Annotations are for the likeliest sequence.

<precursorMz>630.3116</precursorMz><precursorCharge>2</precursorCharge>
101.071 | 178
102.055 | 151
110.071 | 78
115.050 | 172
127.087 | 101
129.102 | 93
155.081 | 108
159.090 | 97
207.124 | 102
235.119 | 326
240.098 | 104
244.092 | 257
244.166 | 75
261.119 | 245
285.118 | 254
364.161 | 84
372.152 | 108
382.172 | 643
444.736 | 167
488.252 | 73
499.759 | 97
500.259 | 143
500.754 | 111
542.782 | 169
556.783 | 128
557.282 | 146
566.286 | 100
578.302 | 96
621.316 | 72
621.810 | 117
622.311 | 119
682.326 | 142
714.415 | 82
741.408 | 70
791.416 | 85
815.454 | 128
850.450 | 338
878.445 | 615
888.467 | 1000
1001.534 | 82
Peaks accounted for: [(101.071, "Imm-Q"), (102.055, "Imm-E"), (110.071, "Imm-H"), (115.050, "b2"), (127.087, "internal-PG-CO"), (155.081, "internal-PG"), (207.124, "internal-PH-CO"), (235.119, "internal-PH"), (244.092, "b3"), (285.118, "y2"), (364.161, "y3-H2O"), (372.152, "b4"), (382.172, "y3"), (444.736, "y8^2"), (488.252, "b10^2"), (499.759, "y9-H2O^2"), (556.783, "b11^2"), (557.282, "b11^2 M+1"), (682.326, "b7"), (791.416, "y7"), (850.450, "a9"), (878.445, "b9"), (888.467, "y8")]
ID: GGEQPGRPVPHE (prob. 99%)
Modified residues: none | Mass error: +2.5 ppm | Bonds covered: 8 of 11 | Species: Amycolatopsis mediterranei | Neutral mass: 1258.609 Da | Stretches of unproven order: G6-R7, P8-V9

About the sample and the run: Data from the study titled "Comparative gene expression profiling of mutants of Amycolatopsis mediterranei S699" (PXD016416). The sample was taken from Amycolatopsis mediterranei S699. Recorded for this sample: material: cells. The protease used was trypsin. Analysis was carried out on Q Exactive.